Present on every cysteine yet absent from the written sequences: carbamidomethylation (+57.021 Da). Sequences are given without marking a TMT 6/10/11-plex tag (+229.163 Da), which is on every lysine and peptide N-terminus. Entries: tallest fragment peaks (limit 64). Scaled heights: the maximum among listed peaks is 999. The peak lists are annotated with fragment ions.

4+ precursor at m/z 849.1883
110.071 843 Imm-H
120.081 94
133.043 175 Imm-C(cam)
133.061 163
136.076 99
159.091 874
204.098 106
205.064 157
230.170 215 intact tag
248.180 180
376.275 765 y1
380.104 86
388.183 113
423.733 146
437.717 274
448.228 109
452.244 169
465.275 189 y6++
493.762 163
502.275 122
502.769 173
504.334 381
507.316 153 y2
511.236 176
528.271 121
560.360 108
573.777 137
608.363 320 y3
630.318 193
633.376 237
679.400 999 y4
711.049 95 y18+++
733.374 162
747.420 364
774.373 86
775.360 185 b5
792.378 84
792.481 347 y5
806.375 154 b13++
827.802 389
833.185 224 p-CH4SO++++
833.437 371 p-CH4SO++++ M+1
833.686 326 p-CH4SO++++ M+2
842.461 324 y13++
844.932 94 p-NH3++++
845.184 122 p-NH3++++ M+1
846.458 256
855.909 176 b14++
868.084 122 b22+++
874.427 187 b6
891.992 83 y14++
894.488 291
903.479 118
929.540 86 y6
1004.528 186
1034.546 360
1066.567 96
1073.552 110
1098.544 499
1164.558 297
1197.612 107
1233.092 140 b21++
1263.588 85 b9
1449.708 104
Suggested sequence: EAGCQVM(+15.99)IEGPGHVPMNLVAEHIATMK
ID confidence: fairly confident
Share of listed intensity explained: 46%
Bond coverage: 11 of 26
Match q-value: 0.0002
Measured neutral mass: 3392.724 Da
Apparently also in the isolation window: AVEM(+15.99)GLGTCWVGM(+15.99)FNEQK, charge 3, m/z 849.76; its peaks: y2 504.334, y3 633.376, b5 733.374, y4 747.420, b6 846.458, y5 894.488, b7 903.479, b8 1004.528, y7 1098.544, b9 1164.558, y8 1197.612, b11 1449.708

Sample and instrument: Organism(s): Oceanidesulfovibrio marinus. The sample: run type: fraction series; strain: CS1; material: cells. The digestion used trypsin. Mass spectrometer Q Exactive Plus, fragmentation HCD.